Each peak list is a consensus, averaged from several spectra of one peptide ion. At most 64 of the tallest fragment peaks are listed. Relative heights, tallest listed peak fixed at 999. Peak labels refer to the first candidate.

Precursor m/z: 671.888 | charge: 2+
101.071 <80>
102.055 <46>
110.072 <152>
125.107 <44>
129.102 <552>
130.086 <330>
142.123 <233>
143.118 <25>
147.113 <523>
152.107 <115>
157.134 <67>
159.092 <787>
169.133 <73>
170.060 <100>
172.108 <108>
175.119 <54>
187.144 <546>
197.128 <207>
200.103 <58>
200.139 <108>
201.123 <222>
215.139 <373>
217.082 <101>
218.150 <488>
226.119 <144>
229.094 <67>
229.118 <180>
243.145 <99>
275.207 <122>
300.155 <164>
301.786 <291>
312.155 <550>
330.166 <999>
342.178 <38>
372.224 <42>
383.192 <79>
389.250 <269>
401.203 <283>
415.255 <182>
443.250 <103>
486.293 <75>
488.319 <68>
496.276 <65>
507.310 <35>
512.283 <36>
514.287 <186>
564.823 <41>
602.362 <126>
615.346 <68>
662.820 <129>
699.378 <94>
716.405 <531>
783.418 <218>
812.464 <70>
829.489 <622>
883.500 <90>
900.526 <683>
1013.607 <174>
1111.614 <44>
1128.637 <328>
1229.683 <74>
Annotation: {"330.166": "b3", "900.526": "y8", "829.489": "y7", "129.102": "y1-H2O", "312.155": "b3-H2O", "187.144": "a2", "716.405": "y6", "147.113": "y1", "215.139": "b2", "130.086": "y1-NH3", "1128.637": "y10", "401.203": "int TDLA", "389.250": "y3", "201.123": "int DL-CO", "197.128": "b2-H2O", "514.287": "b5", "415.255": "a4", "229.118": "int DL", "1013.607": "y9", "300.155": "int DLA", "602.362": "y5", "275.207": "y2", "443.250": "b4", "217.082": "int TD", "243.145": "int NK", "699.378": "y6-NH3", "883.500": "y8-NH3", "486.293": "a5", "1229.683": "y11", "812.464": "y7-NH3", "615.346": "y11++", "488.319": "y4", "229.094": "int NN", "496.276": "b5-H2O", "1111.614": "y10-NH3", "372.224": "y3-NH3", "564.823": "y10++", "342.178": "int INN", "507.310": "y9++"}
Call: LTDLAINNVNKK
Chance of being right: 0.99
PTMs: none
Chemical formula: C58H103N17O19
Intensity explained: 73%
Bond coverage: 11 of 11
Taxon: Escherichia coli

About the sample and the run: Species sampled: Escherichia coli. Peptide fragmentation: HCD.